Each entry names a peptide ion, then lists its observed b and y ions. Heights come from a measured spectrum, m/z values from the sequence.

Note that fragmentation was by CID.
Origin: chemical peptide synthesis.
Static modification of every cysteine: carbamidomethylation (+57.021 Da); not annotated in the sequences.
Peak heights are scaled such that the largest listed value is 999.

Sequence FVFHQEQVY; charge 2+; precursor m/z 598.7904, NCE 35
1. 508.253  999 [b8(2+)]
2. 1015.500  364 [b8]
3. 916.431  294 [b7]
4. 458.719  244 [b7(2+)]
5. 182.081  187 [y1]
6. 281.150  107 [y2]
7. 788.373  65 [b6]
8. 538.251  43 [y4]
9. 409.208  40 [y3]
10. 531.271  37 [b4]
11. 950.437  28 [y7]
12. 247.144  27 [b2]
13. 666.309  21 [y5]
14. 659.330  15 [b5]
15. 525.256  15 [y8(2+)]
16. 803.368  15 [y6]
17. 394.213  12 [b3]
18. 394.690  12 [b6(2+)]
19. 330.169  5 [b5(2+)]
20. 266.139  3 [b4(2+)]

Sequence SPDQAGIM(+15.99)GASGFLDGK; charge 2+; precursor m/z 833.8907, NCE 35
1. 1168.567  999 [y12]
2. 998.461  936 [y10]
3. 851.426  721 [y9]
4. 723.367  535 [y7]
5. 1239.604  426 [y13]
6. 816.356  294 [b8]
7. 1463.647  289 [b15]
8. 636.335  271 [y6]
9. 669.320  233 [b7]
10. 499.215  202 [b5]
11. 1111.545  194 [y11]
12. 944.414  188 [b10]
13. 684.335  166 [y14(2+)]
14. 794.404  137 [y8]
15. 432.245  136 [y4]
16. 1348.620  133 [b14]
17. 319.161  125 [y3]
18. 1235.536  119 [b13]
19. 428.178  115 [b4]
20. 741.848  111 [y15(2+)]
21. 790.375  109 [y16(2+)]
22. 1031.446  93 [b11]
23. 579.314  83 [y5]
24. 1367.662  63 [y14]
25. 300.119  60 [b3]
26. 556.236  56 [b6]
27. 556.276  56 [y11(2+)]
28. 1482.689  53 [y15]
29. 620.306  38 [y13(2+)]
30. 1088.468  34 [b12]
31. 873.377  32 [b9]
32. 1520.669  21 [b16]
33. 426.217  8 [y9(2+)]
34. 584.787  7 [y12(2+)]
35. 1579.742  1 [y16]

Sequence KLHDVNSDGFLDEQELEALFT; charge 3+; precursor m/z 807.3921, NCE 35
1. 1077.521  999 [b19(2+)]
2. 1151.055  267 [b20(2+)]
3. 1020.979  266 [b18(2+)]
4. 671.325  195 [b12(2+)]
5. 735.847  163 [b13(2+)]
6. 985.461  135 [b17(2+)]
7. 920.939  107 [b16(2+)]
8. 613.812  93 [b11(2+)]
9. 707.383  91 [b6]
10. 864.397  84 [b15(2+)]
11. 557.270  75 [b10(2+)]
12. 1079.526  70 [y9]
13. 693.382  70 [y6]
14. 950.483  68 [y8]
15. 794.416  57 [b7]
16. 267.134  57 [y2]
17. 1341.643  55 [b12]
18. 799.876  50 [b14(2+)]
19. 580.298  42 [y5]
20. 455.225  38 [b8(2+)]
21. 1146.537  38 [y20(2+)]
22. 1113.532  38 [b10]
23. 494.272  38 [b4]
24. 966.464  34 [b9]
25. 909.442  34 [b8]
26. 1226.616  25 [b11]
27. 354.195  18 [b6(2+)]
28. 822.424  18 [y7]
29. 593.341  17 [b5]
30. 242.186  16 [b2]
31. 380.218  13 [y3]
32. 1194.552  13 [y10]
33. 451.255  12 [y4]
34. 483.736  12 [b9(2+)]
35. 297.174  11 [b5(2+)]
36. 379.245  6 [b3]
37. 1470.686  5 [b13]
38. 1727.787  3 [b15]
39. 1713.785  3 [y15]
40. 1626.753  3 [y14]
41. 1307.637  2 [y11]

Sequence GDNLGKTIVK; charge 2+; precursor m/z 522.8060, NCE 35
1. 436.782  999 [y8(2+)]
2. 645.429  757 [y6]
3. 898.499  291 [b9]
4. 460.313  160 [y4]
5. 799.431  115 [b8]
6. 287.099  115 [b3]
7. 758.513  100 [y7]
8. 400.183  88 [b4]
9. 400.219  88 [b8(2+)]
10. 246.181  74 [y2]
11. 494.295  66 [y9(2+)]
12. 588.408  64 [y5]
13. 457.204  42 [b5]
14. 585.299  37 [b6]
15. 379.760  35 [y7(2+)]
16. 359.265  29 [y3]
17. 872.556  24 [y8]
18. 686.347  24 [b7]
19. 173.056  17 [b2]
20. 147.113  5 [y1]
21. 323.218  2 [y6(2+)]
22. 293.153  1 [b6(2+)]

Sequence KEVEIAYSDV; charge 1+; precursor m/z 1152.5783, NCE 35
1. 1035.499  999 [b9]
2. 833.440  556 [b7]
3. 920.472  379 [b8]
4. 670.377  243 [b6]
5. 599.340  222 [b5]
6. 1024.483  126 [y9]
7. 486.256  36 [b4]
8. 667.330  35 [y6]
9. 796.372  25 [y7]
10. 554.246  20 [y5]
11. 483.209  20 [y4]
12. 357.213  16 [b3]
13. 895.441  15 [y8]

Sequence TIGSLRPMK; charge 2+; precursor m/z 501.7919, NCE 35
1. 788.445  999 [y7]
2. 394.726  255 [y7(2+)]
3. 215.139  115 [b2]
4. 451.268  93 [y8(2+)]
5. 628.378  87 [b6]
6. 375.206  67 [y3]
7. 856.471  66 [b8]
8. 644.391  64 [y5]
9. 731.423  58 [y6]
10. 531.307  51 [y4]
11. 272.160  14 [b3]
12. 472.277  10 [b5]
13. 359.193  9 [b4]
14. 147.113  7 [y1]
15. 366.215  6 [y6(2+)]
16. 278.153  4 [y2]
17. 725.430  4 [b7]
18. 901.529  2 [y8]
19. 322.699  2 [y5(2+)]
20. 266.157  1 [y4(2+)]
21. 363.219  1 [b7(2+)]

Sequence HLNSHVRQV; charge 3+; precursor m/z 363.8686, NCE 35
1. 501.314  999 [y4]
2. 476.770  722 [y8(2+)]
3. 295.146  624 [b5(2+)]
4. 402.246  590 [y3]
5. 319.690  350 [y5(2+)]
6. 420.228  273 [y7(2+)]
7. 251.150  217 [b2]
8. 251.161  217 [y4(2+)]
9. 422.730  198 [b7(2+)]
10. 486.760  177 [b8(2+)]
11. 452.225  157 [b4]
12. 344.680  126 [b6(2+)]
13. 589.284  113 [b5]
14. 638.373  30 [y5]
15. 118.086  27 [y1]
16. 246.145  16 [y2]
17. 725.405  14 [y6]
18. 183.100  7 [b3(2+)]
19. 688.353  7 [b6]
20. 844.454  3 [b7]

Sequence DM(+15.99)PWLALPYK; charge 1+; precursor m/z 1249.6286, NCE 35
1. 1134.602  999 [y9]
2. 843.407  808 [b7]
3. 987.566  539 [y8]
4. 730.323  476 [b6]
5. 520.313  269 [y4]
6. 591.350  266 [y5]
7. 407.229  245 [y3]
8. 659.286  136 [b5]
9. 704.434  118 [y6]
10. 1103.523  109 [b9]
11. 546.202  73 [b4]
12. 940.460  56 [b8]
13. 890.513  34 [y7]